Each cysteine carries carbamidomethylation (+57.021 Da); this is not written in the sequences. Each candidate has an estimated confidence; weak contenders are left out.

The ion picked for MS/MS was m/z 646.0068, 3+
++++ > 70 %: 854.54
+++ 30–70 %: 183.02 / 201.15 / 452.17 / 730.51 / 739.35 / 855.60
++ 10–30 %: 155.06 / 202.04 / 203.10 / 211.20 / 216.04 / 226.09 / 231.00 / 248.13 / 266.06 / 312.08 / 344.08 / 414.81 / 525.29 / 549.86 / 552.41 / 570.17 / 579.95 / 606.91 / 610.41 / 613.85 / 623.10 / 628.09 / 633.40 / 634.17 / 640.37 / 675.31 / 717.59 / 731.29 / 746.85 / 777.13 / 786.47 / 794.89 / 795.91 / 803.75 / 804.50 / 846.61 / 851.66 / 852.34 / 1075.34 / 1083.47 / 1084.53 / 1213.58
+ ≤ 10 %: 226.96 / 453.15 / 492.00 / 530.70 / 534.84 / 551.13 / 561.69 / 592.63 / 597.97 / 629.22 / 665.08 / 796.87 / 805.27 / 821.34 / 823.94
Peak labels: y1 155.06, y2 226.09, y4 452.17, y8++ 492.00, y9 1083.47, y12++ 739.35, y13++ 803.75, y14++ 854.54, y12-H2O++ 730.51, b3-H2O 312.08, a2 201.15, b10++ or y10++ 610.41, y11++ or b11++ 675.31, y4 13C 453.15
Likeliest peptide: EVTEEEK(+8)TK(+8)EEK(+8)PEAK(+8)
Estimated confidence: 0.99
Elemental formula: C56[13C]24H134N12[15N]8O33; Backbone bonds with an ion: 8 of 15; Protein: Histone deacetylase 1 (HDAC1, Q13547); Protein positions: 458-473

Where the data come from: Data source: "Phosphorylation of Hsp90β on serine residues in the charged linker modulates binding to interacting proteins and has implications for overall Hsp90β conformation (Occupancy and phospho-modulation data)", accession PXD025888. Sample species: Homo sapiens. The measurements were made on Orbitrap Fusion. Low-resolution MS/MS; allow 0.5 m/z on fragment masses.